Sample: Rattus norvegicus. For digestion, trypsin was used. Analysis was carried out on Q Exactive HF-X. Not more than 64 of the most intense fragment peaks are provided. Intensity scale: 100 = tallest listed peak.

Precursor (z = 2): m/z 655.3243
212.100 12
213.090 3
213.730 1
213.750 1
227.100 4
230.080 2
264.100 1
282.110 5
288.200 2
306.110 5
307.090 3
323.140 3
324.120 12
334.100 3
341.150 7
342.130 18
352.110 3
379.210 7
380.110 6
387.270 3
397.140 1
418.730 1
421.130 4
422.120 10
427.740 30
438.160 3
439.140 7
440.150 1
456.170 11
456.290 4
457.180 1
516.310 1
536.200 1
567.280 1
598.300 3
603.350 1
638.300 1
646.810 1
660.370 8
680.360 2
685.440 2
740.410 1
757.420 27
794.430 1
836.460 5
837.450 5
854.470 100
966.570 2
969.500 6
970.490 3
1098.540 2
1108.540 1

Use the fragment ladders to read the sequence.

For precursor m/z 655.3243 and charge 2+: neutral mass 1308.634 Da.

y ladder (C-terminus first), start = water + proton (19.018):
y2 288.200: +269.182 = a gap, perhaps L/I + R
y3 387.270: +99.070 = V
y4 516.310: +129.040 = E
y5 603.350: +87.040 = S
y6 660.370: +57.020 = G
y7 757.420: +97.050 = P
y8 854.470: +97.050 = P
y9 969.500: +115.030 = D
y10 1098.540: +129.040 = E
Remaining mass between the last y ion and MH+: 211.10 = a gap, perhaps N + P

With a proton (1.007) as the starting point, the b ladder from the N-terminus reads:
b2 212.100: +211.093 = a gap, perhaps N + P
b3 341.150: +129.050 = E
b4 456.170: +115.020 = D

That gives <211.093>EDPPGSEV<269.182>; these steps do not settle the rest.

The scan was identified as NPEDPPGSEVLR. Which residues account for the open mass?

Gap 211.093 -> NP (211.096)
Gap 269.182 -> LR (269.185)
The peptide's calculated mass is 1308.631 Da.

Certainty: near certain
Fragment ions:
212.100	b2
227.100	int PE
288.200	y2
323.140	b3-18
324.120	b3-17
341.150	b3
342.130	int PED
379.210	y7^2+
387.270	y3
418.730	y8-18^2+
427.740	y8^2+
438.160	b4-18
439.140	b4-17
456.170	b4
516.310	y4
536.200	b5-17
567.280	int PPGSEV
598.300	y11^2+
603.350	y5
646.810	precursor-17^2+
660.370	y6
757.420	y7
836.460	y8-18
837.450	y8-17
854.470	y8
969.500	y9
1098.540	y10